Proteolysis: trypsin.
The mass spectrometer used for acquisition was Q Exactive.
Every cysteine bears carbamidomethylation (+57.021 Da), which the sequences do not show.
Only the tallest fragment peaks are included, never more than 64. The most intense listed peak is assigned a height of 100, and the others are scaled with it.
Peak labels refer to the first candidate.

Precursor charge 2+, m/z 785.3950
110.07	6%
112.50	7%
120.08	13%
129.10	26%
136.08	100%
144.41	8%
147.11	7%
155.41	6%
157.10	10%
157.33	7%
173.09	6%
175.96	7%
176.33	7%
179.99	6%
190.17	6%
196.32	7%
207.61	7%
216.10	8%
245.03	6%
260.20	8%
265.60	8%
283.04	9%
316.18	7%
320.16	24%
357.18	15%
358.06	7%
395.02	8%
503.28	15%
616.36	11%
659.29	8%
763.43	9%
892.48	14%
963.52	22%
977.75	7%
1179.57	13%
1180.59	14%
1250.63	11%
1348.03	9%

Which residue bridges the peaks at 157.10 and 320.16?
Spacing 163.06 -> tyrosine (Y), residue mass 163.06.

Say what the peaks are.
147.11,y1
260.20,y2
503.28,y4
616.36,y5
763.43,y6
892.48,y7
963.52,y8
1179.57,y10
1250.63,y11
157.10,b2
320.16,b3
129.10,a2
357.18,int LQD
120.08,F immonium
136.08,Y immonium
1180.59,y10 iso1

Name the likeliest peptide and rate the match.
GVYASEAEFLQDLK
Est. probability: 99%

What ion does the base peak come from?
m/z 136.08 is Y immonium: the immonium ion of tyrosine.

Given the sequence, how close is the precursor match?
m/z calculated: 785.3934. Resulting error: +2.0 ppm.

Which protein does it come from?
Uridylate-specific endoribonuclease (ENDOU, A0A671TIF3), residues 240 to 253.

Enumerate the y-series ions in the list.
y1, y2, y4, y5, y6, y7, y8, y10 and y11.